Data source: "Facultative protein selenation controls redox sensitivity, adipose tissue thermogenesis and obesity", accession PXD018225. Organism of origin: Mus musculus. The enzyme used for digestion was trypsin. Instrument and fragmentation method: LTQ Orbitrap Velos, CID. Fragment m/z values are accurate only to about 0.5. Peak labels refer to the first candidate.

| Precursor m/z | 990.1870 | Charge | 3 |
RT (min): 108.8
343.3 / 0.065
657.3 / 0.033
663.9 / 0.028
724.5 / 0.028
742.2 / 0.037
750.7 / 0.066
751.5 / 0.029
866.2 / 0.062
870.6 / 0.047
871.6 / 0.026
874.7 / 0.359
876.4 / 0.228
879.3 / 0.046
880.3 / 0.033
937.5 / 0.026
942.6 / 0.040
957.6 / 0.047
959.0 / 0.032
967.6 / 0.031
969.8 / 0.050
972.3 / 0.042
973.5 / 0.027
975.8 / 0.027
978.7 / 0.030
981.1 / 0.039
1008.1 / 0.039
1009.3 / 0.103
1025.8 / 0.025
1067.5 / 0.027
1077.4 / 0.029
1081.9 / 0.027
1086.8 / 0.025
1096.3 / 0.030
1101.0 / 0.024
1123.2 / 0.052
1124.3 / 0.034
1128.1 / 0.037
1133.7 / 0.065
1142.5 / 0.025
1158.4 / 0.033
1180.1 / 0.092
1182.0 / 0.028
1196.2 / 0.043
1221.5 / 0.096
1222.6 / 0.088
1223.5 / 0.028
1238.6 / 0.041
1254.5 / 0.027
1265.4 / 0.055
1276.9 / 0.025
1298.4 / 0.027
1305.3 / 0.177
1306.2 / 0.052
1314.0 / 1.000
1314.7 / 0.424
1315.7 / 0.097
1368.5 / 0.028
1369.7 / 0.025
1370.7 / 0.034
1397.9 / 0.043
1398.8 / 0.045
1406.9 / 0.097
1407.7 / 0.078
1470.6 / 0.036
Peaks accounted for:
343.3 → b1
657.3 → y6
724.5 → b5
750.7 → y14++
874.7 → y16++
876.4 → y24+++
1009.3 → y19++
1123.2 → y20++
1180.1 → y21++
1221.5 → b9
1222.6 → b9 isotope
1314.0 → y24++
1397.9 → b24++
Potential peptides:
- (tmt)-LPGINC(nem)GPDFTPSFANLGRPALSNR (confidence 0.99)
PTMs: a TMT 6/10/11-plex tag on the N-terminus and N-ethylmaleimide on C6
Molecular formula: C129[13C]4H207N36[15N]O38S
Precursor error: +5.5 ppm
Backbone bonds with an ion: 8 of 24
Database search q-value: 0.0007
From protein: Eukaryotic translation initiation factor 4 gamma 1 (Eif4g1, Q6NZJ6)
Position in protein: 661-685
Organism: Mus musculus
Residues the ladder does not order: P2-I4, G7-D9, F10-T11, P12-R19, P20-N24